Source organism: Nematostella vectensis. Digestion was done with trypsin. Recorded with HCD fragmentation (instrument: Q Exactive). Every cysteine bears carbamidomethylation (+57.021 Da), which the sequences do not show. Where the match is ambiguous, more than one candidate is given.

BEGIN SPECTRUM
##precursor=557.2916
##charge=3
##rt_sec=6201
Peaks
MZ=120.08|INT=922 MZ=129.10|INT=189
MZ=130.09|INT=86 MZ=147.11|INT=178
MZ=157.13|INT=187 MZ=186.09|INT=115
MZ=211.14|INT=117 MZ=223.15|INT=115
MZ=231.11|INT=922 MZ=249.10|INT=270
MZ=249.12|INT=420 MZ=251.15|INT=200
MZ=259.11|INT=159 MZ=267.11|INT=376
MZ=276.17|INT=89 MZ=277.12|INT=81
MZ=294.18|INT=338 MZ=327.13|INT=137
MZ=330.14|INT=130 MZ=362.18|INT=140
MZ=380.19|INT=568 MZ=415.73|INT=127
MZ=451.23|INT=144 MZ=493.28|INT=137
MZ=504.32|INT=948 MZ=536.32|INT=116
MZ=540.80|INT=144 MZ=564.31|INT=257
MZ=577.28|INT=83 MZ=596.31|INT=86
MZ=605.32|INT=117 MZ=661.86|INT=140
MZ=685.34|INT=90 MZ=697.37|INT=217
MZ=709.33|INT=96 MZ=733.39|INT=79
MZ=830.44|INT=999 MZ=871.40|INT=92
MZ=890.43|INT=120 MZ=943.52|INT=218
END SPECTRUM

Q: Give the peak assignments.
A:
147.11: y1
294.18: y2
504.32: y4
733.39: y6
830.44: y7
415.73: y7(2+)
943.52: y8
540.80: y9(2+)
605.32: y10(2+)
661.86: y11(2+)
697.37: y12(2+)
277.12: b2
129.10: y1-H2O
130.09: y1-NH3
276.17: y2-H2O
596.31: y10-H2O(2+)
259.11: b2-H2O
330.14: b3-H2O
709.33: b6-H2O
249.12: a2
211.14: internal LP
223.15: internal HL-CO
249.10: internal EH-H2O
251.15: internal HL
267.11: internal EH
327.13: internal PND
362.18: internal LEH-H2O
380.19: internal LEH
451.23: internal ALEH
493.28: internal LEHL
120.08: immonium F

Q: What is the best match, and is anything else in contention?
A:
1) EFALEHLPNDPLFK [99%]

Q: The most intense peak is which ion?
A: m/z 830.44 is assigned as y7, that is, the last 7 residues (PNDPLFK), charge 1+.